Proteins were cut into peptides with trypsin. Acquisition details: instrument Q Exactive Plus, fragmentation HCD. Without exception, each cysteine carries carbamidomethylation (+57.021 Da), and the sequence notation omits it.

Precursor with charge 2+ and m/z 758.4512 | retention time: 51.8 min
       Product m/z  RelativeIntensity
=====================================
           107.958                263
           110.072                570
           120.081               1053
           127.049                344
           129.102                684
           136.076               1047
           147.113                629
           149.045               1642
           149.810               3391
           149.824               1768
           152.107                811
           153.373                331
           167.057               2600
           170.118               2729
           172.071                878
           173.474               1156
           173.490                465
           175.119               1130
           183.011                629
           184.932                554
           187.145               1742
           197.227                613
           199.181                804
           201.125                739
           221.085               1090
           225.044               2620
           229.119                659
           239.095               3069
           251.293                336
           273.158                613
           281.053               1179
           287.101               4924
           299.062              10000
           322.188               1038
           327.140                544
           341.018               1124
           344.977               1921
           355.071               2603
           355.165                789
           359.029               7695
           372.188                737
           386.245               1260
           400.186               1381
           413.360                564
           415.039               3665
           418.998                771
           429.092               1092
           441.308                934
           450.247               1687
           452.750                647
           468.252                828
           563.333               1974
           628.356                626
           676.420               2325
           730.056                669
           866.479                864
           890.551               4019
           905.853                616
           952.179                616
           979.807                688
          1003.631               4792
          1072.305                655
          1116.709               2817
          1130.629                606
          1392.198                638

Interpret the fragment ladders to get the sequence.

The 2+ precursor ion, m/z 758.4512, has neutral mass 1514.888 Da.

y series read C-terminus first; origin at water plus a proton (19.018):
y1 175.119: +156.101 = R
y2 322.188: +147.069 = F
y3 450.247: +128.059 = Q
y4 563.333: +113.086 = L/I
y5 676.420: +113.087 = L/I
y? 890.551: +214.131 = a gap, perhaps L/I + T
y? 1003.631: +113.080 = L/I
y? 1116.709: +113.078 = L/I
What is left from the last y ion to MH+: 399.19 = an unassigned stretch

b series (read from the N-terminus; start 1.007, a proton):
b2 172.071: +171.064 = a gap, perhaps G + N
b3 287.101: +115.030 = D
b4 400.186: +113.085 = L/I

Result: <gap 171.064>DLLL<gap 214.131>LLQFR, incomplete where a mass is shown. I and L are not distinguished.

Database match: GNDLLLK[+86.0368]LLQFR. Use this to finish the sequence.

The gap of 171.064 is GN, calculated 171.064.
The gap of 214.131 is K[+86.0368], calculated 214.132.
The peptide's calculated mass is 1514.882 Da.

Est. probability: 90%
Fragment matches:
287.10: b3+
1003.63: y7+
890.55: y6+
1116.71: y8+
676.42: y5+
563.33: y4+
450.25: y3+
400.19: b4+
175.12: y1+
120.08: imm F
322.19: y2+
441.31: int LLK[+86.0368]
172.07: b2+
372.19: a4+